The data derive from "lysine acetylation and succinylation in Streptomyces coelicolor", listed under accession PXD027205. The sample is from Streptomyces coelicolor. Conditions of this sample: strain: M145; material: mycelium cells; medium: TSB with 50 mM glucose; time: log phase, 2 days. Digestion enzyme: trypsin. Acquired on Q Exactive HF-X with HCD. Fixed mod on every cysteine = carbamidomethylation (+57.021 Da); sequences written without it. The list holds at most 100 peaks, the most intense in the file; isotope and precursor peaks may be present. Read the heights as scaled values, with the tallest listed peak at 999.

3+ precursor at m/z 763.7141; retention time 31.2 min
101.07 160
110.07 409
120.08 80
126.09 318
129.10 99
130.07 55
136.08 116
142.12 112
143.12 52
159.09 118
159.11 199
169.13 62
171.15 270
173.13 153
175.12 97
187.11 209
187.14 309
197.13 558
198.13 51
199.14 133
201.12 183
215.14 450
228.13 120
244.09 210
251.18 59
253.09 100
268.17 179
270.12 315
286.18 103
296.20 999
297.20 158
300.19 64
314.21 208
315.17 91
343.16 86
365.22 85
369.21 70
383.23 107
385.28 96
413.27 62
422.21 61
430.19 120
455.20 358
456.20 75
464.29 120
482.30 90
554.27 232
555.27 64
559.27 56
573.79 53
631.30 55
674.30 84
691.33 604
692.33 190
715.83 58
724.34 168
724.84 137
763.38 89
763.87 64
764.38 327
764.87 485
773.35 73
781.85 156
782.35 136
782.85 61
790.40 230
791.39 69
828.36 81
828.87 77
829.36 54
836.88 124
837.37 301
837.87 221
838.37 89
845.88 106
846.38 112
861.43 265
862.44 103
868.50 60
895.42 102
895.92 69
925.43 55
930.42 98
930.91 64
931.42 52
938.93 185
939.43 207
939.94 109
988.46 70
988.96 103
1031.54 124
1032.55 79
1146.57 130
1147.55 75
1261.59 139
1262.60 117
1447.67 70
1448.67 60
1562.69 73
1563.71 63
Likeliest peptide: LTVVSVQDWDDK(+42.01)AVHVGQHN 99%
Mods: acetylation on K12
Elemental formula: C100H153N29O33
Precursor mass error: +0.8 ppm
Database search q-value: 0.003
Source protein: SUF system FeS cluster assembly SufBD core domain-containing protein (SCO1924, Q9XAD2)
Position in protein: 182-201
Organism: Streptomyces coelicolor
Measured neutral mass: 2288.120 Da
Residues the ladder does not order: L1-T2, G17-Q18, H19-N20
Peak annotations: 270.12 = y2 +HN | 455.20 = y4 +GQ | 554.27 = y5 +V | 691.33 = y6 +H | 790.40 = y7 +V | 861.43 = y8 +A | 1031.54 = y9 +K(+42.01) | 1146.57 = y10 +D | 573.79 = y10²⁺ | 1261.59 = y11 +D | 631.30 = y11²⁺ | 1447.67 = y12 +W | 724.34 = y12²⁺ | 1562.69 = y13 +D | 781.85 = y13²⁺ | 845.88 = y14²⁺ +Q | 895.42 = y15²⁺ +V | 938.93 = y16²⁺ +S | 988.46 = y17²⁺ +V | 215.14 = b2 +LT | 314.21 = b3 +V | 413.27 = b4 +V | 253.09 = y2-NH3 | 674.30 = y6-NH3 | 715.83 = y12-NH3²⁺ | 836.88 = y14-H2O²⁺ | 837.37 = y14-NH3²⁺ | 930.42 = y16-NH3²⁺ | 197.13 = b2-H2O | 296.20 = b3-H2O | 482.30 = b5-H2O | 187.14 = a2 | 385.28 = a4 | 159.11 = VS-CO internal | 171.15 = VV-CO internal | 173.13 = TV-CO internal | 187.11 = VS internal | 199.14 = VV internal | 201.12 = TV internal | 228.13 = VQ internal | 244.09 = QD internal | 268.17 = VVS-H2O internal | 286.18 = VVS internal | 300.19 = TVV internal | 315.17 = SVQ internal | 343.16 = VQD internal | 422.21 = HVGQ internal | 430.19 = SVQD internal | 101.07 = immonium Q | 110.07 = immonium H | 126.09 = immonium K(ac)-NH3 | 143.12 = immonium K(ac) | 159.09 = immonium W | 198.13 = b2-H2O isotope | 297.20 = b3-H2O isotope | 456.20 = y4 isotope | 555.27 = y5 isotope | 692.33 = y6 isotope | 724.84 = y12²⁺ isotope | 782.35 = y13²⁺ isotope | 782.85 = y13²⁺ 2nd isotope | 837.87 = y14-NH3²⁺ isotope | 838.37 = y14-NH3²⁺ 2nd isotope | 846.38 = y14²⁺ isotope | 862.44 = y8 isotope | 895.92 = y15²⁺ isotope | 939.43 = y16²⁺ isotope | 939.94 = y16²⁺ 2nd isotope | 988.96 = y17²⁺ isotope | 1032.55 = y9 isotope | 1262.60 = y11 isotope | 1448.67 = y12 isotope | 1563.71 = y13 isotope